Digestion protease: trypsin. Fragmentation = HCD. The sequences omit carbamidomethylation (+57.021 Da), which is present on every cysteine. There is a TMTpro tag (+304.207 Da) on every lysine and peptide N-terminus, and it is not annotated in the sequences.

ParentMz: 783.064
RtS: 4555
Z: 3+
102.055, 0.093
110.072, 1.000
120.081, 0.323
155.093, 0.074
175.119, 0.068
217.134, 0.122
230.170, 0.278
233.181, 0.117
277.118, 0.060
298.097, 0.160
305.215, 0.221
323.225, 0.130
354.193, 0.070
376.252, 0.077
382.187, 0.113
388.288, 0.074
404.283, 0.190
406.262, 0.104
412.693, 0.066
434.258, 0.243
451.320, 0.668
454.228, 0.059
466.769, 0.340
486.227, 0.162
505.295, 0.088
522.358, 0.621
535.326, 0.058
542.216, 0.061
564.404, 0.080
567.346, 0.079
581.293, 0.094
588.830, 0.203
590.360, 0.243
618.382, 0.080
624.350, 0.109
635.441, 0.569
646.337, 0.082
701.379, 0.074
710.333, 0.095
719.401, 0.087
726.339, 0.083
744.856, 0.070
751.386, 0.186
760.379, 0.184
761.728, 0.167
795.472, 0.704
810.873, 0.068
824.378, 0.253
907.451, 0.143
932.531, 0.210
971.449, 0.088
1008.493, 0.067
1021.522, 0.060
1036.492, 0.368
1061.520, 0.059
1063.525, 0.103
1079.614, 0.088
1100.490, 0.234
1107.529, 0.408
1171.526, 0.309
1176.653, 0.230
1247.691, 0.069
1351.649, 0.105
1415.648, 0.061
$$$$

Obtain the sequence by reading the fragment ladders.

In neutral form, the 3+ precursor at m/z 783.064 has a mass of 2346.170 Da.

Stepping through the y ions from the C-terminus, beginning from water plus a proton (19.018):
y1 451.320: +432.302 = K(+304.21)
y2 522.358: +71.038 = A
y3 635.441: +113.083 = L/I
y4 795.472: +160.031 = C(+57.02)
y5 932.531: +137.059 = H
y7 1176.653: +244.122 = possibly F + P, or L/I + M (order not shown)
y8 1247.691: +71.038 = A
Remainder from the last y ion to MH+: 1099.49 = an unassigned stretch

Series: b; read from: N-terminus; start: a proton (1.007):
b1 434.258: +433.251 = E with the terminal +304.21
b2 581.293: +147.035 = M(+15.99)
b3 710.333: +129.040 = E
b4 824.378: +114.045 = N
b5 971.449: +147.071 = F
b6 1100.490: +129.041 = E
b7 1171.526: +71.036 = A
b9 1415.648: +244.122 = possibly F + P, or L/I + M (order not shown)

These singly charged ions give only part of the sequence: EM[Oxidation]ENFEA{244.122}HCLAK. Any L could be I.

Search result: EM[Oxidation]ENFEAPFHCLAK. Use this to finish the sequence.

244.122: PF, 244.121 by calculation
The peptide's calculated mass is 2346.163 Da.

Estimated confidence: secure, 99%
Fragment assignments:
immonium E: 102.06
immonium H: 110.07
immonium F: 120.08
int(FE): 277.12
int(HC): 298.10
tag ion: 305.22
int(PFH): 382.19
a1: 406.26
b1: 434.26
y1: 451.32
y5++: 466.77
y2: 522.36
int(PFHC): 542.22
b2: 581.29
y7++: 588.83
y8++: 624.35
y3: 635.44
b3-CH4SO: 646.34
b3: 710.33
int(PFHCLA): 726.34
b4-CH4SO: 760.38
p-CH4SO+++: 761.73
y4: 795.47
b4: 824.38
b5-CH4SO: 907.45
y5: 932.53
b5: 971.45
b6-CH4SO: 1036.49
b6: 1100.49
b7-CH4SO: 1107.53
b7: 1171.53
y7: 1176.65
y8: 1247.69
b9-CH4SO: 1351.65
b9: 1415.65